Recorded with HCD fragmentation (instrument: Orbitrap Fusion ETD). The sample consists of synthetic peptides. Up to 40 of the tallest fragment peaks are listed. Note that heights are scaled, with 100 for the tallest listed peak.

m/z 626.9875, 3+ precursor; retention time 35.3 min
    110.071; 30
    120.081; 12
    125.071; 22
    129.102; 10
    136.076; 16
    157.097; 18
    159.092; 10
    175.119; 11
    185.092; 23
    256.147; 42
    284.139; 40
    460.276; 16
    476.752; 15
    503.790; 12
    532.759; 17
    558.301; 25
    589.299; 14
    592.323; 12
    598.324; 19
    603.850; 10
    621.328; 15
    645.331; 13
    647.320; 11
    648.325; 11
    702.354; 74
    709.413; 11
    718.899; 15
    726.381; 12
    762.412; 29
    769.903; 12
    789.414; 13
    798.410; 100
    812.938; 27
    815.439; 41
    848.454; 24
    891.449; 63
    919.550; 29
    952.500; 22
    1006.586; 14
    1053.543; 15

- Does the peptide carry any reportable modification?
  No, none.

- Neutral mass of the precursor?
  With 1.00728 as the proton mass, (m/z − 1.00728) × 3 = 1877.941 Da.

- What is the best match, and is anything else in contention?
  PWGSGVELTHLGSPSAQR
How sure: firm
Close rivals: n/a

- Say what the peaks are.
  - 175.119: y1
- 558.301: y5
- 645.331: y6
- 702.354: y7
- 815.439: y8
- 952.500: y9
- 476.752: y9++
- 1053.543: y10
- 726.381: y14++
- 769.903: y15++
- 798.410: y16++
- 891.449: y17++
- 284.139: b2
- 532.759: b10++
- 589.299: b11++
- 789.414: y16-H2O++
- 256.147: a2
- 129.102: internal GV-CO
- 157.097: internal GV
- 185.092: internal SP
- 110.071: immonium H
- 159.092: immonium W

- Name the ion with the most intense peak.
  m/z 798.410 is due to y16++, that is, the last 16 residues (GSGVELTHLGSPSAQR), charge 2+.

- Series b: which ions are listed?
  b2, b10 and b11.

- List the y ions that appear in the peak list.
  y1, y5, y6, y7, y8, y9, y10, y14, y15, y16 and y17.